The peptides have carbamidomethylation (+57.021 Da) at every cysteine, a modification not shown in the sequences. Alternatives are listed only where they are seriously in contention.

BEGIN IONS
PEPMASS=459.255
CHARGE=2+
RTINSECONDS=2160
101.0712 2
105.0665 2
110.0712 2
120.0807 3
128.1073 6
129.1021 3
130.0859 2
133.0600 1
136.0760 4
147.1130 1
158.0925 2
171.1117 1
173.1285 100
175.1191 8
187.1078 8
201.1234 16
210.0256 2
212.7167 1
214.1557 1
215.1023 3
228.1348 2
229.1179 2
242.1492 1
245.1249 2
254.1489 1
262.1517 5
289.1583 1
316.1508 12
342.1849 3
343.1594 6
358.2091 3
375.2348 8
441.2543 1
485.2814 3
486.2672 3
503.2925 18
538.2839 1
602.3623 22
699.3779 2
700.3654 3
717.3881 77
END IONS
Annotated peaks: y1 (175.1191), y2 (262.1517), y3 (375.2348), y4 (503.2925), y5 (602.3623), y6 (717.3881), b2 (201.1234), b3 (316.1508), y1-NH3 (158.0925), y2-NH3 (245.1249), y3-NH3 (358.2091), y4-H2O (485.2814), y4-NH3 (486.2672), y6-H2O (699.3779), y6-NH3 (700.3654), a2 (173.1285), int. DV-CO (187.1078), int. QI-CO (214.1557), int. DV (215.1023), int. VQ (228.1348), int. ID (229.1179), int. QI (242.1492), int. DVQ (343.1594), Q immonium (101.0712)
Interpretation: SIDVQISR (secure, 99%)
Modifications: none
Calculated monoisotopic mass: 916.4978 Da
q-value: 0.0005
Measured neutral mass: 916.495 Da

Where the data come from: Proteolysis: trypsin.